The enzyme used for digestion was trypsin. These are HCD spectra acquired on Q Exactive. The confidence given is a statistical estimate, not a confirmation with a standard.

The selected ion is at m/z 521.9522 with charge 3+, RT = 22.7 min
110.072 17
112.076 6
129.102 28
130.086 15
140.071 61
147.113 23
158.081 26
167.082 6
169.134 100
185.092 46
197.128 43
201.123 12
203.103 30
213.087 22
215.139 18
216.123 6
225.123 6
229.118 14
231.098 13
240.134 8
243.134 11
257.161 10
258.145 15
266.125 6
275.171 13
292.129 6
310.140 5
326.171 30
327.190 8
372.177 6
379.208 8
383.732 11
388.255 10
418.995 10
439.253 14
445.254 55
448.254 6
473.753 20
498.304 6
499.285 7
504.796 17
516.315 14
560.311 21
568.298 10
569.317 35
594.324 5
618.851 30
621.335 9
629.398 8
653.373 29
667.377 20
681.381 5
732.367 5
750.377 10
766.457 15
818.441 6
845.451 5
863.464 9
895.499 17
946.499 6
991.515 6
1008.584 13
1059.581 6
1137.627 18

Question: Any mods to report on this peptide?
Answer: No modification to report.

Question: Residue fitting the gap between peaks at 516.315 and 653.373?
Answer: The difference is 137.058, which corresponds to histidine (H), residue mass 137.059.

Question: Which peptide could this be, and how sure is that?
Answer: ETPVELELHQIQK
Estimated confidence: 99%

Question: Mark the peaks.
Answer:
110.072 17 imm. H
112.076 6 none
129.102 28 y1-H2O
130.086 15 y1-NH3
140.071 61 none
147.113 23 y1
158.081 26 none
167.082 6 none
169.134 100 internal-PV-CO
185.092 46 none
197.128 43 internal-PV
201.123 12 internal-VE-CO
203.103 30 a2
213.087 22 b2-H2O
215.139 18 internal-EL-CO
216.123 6 none
225.123 6 internal-EL-H2O
229.118 14 internal-VE
231.098 13 b2
240.134 8 none
243.134 11 internal-EL
257.161 10 y2-H2O
258.145 15 y2-NH3
266.125 6 internal-HQ
275.171 13 y2
292.129 6 none
310.140 5 b3-H2O
326.171 30 internal-PVE
327.190 8 y5 2+
372.177 6 internal-ELE
379.208 8 internal-LHQ
383.732 11 y6 2+
388.255 10 y3
418.995 10 none
439.253 14 y7-H2O 2+
445.254 55 y11 3+
448.254 6 y7 2+
473.753 20 none
498.304 6 y4-H2O
499.285 7 y4-NH3
504.796 17 y8 2+
516.315 14 y4
560.311 21 y9-H2O 2+
568.298 10 internal-PVELE
569.317 35 y9 2+
594.324 5 none
618.851 30 y10 2+
621.335 9 none
629.398 8 none
653.373 29 y5
667.377 20 y11 2+
681.381 5 internal-PVELEL
732.367 5 none
750.377 10 none
766.457 15 y6
818.441 6 none
845.451 5 none
863.464 9 none
895.499 17 y7
946.499 6 none
991.515 6 none
1008.584 13 y8
1059.581 6 none
1137.627 18 y9